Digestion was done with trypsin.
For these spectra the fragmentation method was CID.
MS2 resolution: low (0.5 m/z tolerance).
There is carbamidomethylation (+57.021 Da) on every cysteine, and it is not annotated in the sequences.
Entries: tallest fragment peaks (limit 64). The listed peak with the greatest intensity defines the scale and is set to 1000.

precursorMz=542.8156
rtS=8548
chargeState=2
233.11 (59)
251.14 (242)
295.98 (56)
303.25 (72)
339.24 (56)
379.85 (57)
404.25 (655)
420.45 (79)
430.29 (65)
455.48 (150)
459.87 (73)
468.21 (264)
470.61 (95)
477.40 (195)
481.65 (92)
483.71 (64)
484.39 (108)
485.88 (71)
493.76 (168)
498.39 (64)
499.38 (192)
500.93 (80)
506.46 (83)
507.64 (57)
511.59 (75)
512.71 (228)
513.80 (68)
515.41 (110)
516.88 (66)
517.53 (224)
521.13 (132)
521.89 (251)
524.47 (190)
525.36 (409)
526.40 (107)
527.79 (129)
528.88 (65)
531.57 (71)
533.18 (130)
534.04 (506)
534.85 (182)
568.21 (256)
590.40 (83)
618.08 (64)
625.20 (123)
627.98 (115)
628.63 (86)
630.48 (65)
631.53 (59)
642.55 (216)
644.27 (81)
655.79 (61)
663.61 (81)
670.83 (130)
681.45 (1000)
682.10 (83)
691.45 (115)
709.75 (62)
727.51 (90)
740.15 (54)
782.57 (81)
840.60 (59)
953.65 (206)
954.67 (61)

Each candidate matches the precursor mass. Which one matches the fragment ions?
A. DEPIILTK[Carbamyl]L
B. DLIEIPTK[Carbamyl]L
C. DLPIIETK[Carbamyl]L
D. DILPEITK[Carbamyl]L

Which one? A, DEPIILTK[Carbamyl]L.

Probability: 90%
What each peak is: y2 = 303.25, y3 = 404.25, b4 = 455.48, y4-H2O = 499.38, y4 = 517.53, precursor-H2O²⁺ = 534.04, b5 = 568.21, y5 = 630.48, b6 = 681.45, b7 = 782.57, y7 = 840.60, b8 = 953.65, b8 M+1 = 954.67